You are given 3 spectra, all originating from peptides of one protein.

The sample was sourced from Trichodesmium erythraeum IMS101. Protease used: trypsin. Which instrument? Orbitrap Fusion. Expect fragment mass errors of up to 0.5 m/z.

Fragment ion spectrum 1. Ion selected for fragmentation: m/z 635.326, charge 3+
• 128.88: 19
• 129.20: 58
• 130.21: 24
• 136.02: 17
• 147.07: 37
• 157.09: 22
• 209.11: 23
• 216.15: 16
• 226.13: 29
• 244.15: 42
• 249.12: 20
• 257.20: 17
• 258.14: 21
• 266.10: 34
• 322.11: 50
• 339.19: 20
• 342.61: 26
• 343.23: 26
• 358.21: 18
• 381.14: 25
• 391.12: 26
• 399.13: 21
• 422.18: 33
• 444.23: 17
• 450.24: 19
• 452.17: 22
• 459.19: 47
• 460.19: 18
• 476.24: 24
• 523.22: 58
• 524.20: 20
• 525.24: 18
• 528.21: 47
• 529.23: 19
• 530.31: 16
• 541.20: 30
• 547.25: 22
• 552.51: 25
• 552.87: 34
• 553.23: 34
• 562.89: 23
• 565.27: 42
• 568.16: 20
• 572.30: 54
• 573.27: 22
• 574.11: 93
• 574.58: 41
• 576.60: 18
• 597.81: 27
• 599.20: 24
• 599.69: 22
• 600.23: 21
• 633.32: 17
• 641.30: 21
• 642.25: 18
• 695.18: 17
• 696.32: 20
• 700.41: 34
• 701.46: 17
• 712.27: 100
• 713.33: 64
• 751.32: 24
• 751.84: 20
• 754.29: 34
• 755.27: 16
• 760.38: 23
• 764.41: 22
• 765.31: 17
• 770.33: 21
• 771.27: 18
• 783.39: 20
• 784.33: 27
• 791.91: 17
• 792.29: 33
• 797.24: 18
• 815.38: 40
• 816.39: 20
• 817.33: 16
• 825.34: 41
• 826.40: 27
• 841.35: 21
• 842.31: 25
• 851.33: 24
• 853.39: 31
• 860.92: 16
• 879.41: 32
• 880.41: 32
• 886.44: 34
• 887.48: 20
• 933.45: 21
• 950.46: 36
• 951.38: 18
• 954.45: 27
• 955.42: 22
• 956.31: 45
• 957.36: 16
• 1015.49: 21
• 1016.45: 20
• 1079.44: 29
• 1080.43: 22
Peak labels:
- 147.07: y1
- 157.09: a2
- 258.14: y2-NH3
- 322.11: b3
- 422.18: y3
- 450.24: b4
- 476.24: y8²⁺
- 523.22: y4
- 524.20: y4 13C
- 528.21: y13³⁺
- 547.25: b5-H2O
- 565.27: b5
- 574.11: y14³⁺
- 712.27: b6
- 764.41: y6
- 792.29: y13²⁺
- 815.38: b14²⁺
- 825.34: b7
- 826.40: b7 13C
- 879.41: y7
- 950.46: y8
- 951.38: y8 13C
- 954.45: b8
- 1079.44: y9
- 1080.43: y9 13C
Proposed sequence: LAHQDFLEADKLTM[+15.9949]QK - 99%

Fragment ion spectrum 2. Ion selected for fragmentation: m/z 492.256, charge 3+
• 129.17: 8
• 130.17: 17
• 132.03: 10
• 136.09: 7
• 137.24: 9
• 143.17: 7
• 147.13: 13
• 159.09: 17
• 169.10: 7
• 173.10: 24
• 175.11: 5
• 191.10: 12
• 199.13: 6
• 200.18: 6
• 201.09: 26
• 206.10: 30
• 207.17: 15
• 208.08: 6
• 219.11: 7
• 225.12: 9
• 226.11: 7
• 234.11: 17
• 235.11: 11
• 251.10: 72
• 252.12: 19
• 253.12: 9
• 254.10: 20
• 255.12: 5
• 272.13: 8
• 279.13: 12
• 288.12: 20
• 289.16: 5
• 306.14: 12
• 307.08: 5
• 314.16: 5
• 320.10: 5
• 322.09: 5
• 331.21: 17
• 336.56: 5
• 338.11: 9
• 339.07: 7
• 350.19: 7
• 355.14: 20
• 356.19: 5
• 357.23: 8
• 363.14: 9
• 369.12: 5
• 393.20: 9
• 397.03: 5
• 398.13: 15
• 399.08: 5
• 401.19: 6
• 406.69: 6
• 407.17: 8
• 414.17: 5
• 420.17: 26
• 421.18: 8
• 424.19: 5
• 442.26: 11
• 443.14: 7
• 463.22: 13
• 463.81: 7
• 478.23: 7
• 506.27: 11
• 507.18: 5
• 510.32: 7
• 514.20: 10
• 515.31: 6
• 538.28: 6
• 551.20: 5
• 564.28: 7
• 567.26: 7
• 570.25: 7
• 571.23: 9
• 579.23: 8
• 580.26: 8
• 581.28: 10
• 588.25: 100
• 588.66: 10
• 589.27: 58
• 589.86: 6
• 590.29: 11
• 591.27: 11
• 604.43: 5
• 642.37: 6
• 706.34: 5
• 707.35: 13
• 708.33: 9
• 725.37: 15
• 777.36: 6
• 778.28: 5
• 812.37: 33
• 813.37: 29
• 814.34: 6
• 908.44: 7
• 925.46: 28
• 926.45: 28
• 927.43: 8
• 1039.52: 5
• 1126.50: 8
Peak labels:
- 147.13: y1
- 159.09: imm. W
- 234.11: y2
- 251.10: a2
- 279.13: b2
- 322.09: a3
- 350.19: b3
- 363.14: y6²⁺
- 406.69: y7²⁺
- 420.17: y3
- 421.18: y3 13C
- 463.22: y8²⁺
- 570.25: y5-H2O
- 571.23: y5-NH3
- 588.25: y5
- 707.35: y6-H2O
- 725.37: y6
- 812.37: y7
- 908.44: y8-NH3
- 925.46: y8
Proposed sequence: MFASILSHPAWSK - 99%

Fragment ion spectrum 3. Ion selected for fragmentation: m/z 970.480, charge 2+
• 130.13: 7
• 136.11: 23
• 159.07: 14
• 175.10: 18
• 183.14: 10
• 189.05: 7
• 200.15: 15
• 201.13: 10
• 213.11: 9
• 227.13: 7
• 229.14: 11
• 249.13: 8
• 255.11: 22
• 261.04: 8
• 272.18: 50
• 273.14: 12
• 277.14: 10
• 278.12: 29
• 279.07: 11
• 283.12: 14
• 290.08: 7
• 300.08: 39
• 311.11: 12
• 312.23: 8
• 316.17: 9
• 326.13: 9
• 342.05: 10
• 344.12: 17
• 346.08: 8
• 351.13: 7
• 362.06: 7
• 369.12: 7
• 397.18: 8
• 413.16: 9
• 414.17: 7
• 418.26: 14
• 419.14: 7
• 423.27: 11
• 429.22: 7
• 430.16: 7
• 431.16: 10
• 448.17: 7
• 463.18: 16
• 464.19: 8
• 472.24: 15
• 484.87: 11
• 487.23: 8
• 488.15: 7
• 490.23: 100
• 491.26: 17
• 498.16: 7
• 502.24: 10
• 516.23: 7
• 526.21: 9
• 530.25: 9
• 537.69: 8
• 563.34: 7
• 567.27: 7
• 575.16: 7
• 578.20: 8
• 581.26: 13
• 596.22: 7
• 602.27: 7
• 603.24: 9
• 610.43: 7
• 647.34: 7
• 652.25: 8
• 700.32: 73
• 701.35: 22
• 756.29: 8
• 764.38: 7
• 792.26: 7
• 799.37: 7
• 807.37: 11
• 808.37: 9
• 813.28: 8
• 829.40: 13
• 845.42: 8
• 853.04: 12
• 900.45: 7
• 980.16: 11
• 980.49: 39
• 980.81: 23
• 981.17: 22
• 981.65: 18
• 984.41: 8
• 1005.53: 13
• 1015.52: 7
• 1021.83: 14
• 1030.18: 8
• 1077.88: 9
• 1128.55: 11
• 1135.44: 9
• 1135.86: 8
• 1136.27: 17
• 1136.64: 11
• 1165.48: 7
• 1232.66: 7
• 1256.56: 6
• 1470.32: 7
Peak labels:
- 130.13: y1-NH3
- 136.11: imm. Y
- 261.04: y2-NH3
- 272.18: a2
- 278.12: y2
- 300.08: b2
- 463.18: b3
- 472.24: y4-H2O
- 490.23: y4
- 491.26: y4 13C
- 603.24: y5
- 700.32: y6
- 701.35: y6 13C
- 813.28: y7
- 900.45: y8
- 1015.52: y9
Proposed sequence: WLYFSEVDSIPIPDMK - 99%

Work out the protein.
GUN4-like (Tery_3036, Q10ZY7).

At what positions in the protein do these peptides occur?
LAHQDFLEADKLTMQK (110-125), WLYFSEVDSIPIPDMK (139-154), MFASILSHPAWSK (228-240).

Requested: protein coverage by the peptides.
A total of 45 of 240 residues (19%).